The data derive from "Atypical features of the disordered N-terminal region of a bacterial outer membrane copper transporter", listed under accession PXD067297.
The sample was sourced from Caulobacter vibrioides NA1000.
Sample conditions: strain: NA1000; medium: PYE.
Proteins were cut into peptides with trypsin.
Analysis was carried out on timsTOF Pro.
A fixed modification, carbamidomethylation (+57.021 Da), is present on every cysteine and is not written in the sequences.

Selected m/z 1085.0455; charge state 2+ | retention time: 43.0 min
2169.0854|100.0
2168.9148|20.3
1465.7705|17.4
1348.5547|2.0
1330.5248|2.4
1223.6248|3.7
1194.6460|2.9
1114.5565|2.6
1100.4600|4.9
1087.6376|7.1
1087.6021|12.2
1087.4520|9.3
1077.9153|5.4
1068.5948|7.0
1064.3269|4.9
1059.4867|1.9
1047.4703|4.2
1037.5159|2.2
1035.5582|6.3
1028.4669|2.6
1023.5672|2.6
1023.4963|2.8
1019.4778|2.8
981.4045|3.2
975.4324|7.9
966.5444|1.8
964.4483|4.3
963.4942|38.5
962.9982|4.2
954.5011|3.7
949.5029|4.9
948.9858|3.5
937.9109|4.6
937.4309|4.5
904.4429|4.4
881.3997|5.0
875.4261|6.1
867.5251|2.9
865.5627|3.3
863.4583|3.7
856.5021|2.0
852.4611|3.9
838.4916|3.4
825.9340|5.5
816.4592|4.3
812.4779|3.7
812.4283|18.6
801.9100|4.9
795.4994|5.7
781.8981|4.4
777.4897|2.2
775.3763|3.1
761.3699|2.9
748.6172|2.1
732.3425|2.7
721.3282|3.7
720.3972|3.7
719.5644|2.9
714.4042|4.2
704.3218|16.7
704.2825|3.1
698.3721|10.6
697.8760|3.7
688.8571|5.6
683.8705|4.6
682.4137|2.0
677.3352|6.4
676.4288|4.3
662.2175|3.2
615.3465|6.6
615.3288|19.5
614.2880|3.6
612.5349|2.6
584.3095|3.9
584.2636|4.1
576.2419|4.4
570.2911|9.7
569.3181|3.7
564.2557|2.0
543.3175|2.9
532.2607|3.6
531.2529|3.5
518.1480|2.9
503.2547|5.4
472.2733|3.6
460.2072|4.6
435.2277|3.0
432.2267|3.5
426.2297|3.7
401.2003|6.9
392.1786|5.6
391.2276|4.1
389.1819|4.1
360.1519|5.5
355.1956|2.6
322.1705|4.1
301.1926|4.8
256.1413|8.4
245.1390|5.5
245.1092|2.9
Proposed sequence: RQDVALEPITAAEAPSAGFPE
Estimated probability: 0.40
Observed mass: 2168.076 Da
Peak identities:
y2+: 245.1092
y3+: 392.1786
b5+: 570.2911
b13-H2O++: 688.8571
b13++: 697.8760
y7+: 704.3218
y8+: 775.3763
b15++: 781.8981
b7+: 812.4283
b19++: 962.9982
y10+: 975.4324
y11-H2O+: 1028.4669
b11+: 1194.6460
b14+: 1465.7705
prec+: 2169.0854